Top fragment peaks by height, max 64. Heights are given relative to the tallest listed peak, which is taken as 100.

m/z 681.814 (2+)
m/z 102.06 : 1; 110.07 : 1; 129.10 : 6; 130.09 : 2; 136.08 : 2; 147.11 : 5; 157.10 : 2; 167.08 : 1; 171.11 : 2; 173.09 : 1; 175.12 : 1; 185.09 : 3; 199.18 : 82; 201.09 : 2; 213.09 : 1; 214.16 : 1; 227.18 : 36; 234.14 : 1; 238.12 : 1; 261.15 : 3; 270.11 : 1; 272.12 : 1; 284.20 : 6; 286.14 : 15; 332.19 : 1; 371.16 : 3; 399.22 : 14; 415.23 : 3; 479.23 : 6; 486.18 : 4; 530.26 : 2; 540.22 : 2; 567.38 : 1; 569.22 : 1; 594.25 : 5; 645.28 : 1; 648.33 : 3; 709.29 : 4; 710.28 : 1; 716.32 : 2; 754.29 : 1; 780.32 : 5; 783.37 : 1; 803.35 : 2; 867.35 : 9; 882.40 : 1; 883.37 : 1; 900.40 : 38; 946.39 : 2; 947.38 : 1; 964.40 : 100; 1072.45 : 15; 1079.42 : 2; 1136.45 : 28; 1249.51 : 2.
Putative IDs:
1. ILGDPSADDM(+15.99)ANK (prob. 0.99)
Chemical formula: C55H91N15O23S | Monoisotopic mass: 1361.6133 Da | Bonds covered: 11 of 12 | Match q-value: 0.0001 | From protein: Fast skeletal muscle myosin light polypeptide 3 (mylz3, Q9I8U7) | Location: 52-64 | Residues whose order the peaks leave open: none
Ion assignments: 147.11 y1, 261.15 y2, 332.19 y3, 479.23 y4, 594.25 y5, 709.29 y6, 780.32 y7, 867.35 y8, 964.40 y9, 1079.42 y10, 540.22 y10(2+), 1136.45 y11, 227.18 b2, 284.20 b3, 399.22 b4, 129.10 y1-18, 130.09 y1-17, 415.23 y4-64, 530.26 y5-64, 645.28 y6-64, 716.32 y7-64, 803.35 y8-64, 900.40 y9-64, 946.39 y9-18, 947.38 y9-17, 1072.45 y11-64, 199.18 a2, 157.10 internal PS-28, 167.08 internal PS-18, 171.11 internal LG, 185.09 internal PS, 213.09 internal DP, 270.11 internal GDP, 286.14 internal LGD, 371.16 internal DPSA, 486.18 internal PSADD

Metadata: Source species: Danio rerio. Recorded for this sample: material: larval heads. The protein sample was treated with trypsin for digestion. Instrument = Q Exactive. The peak lists were processed by MaxQuant, which moves fragments of known charge to their 1+ m/z.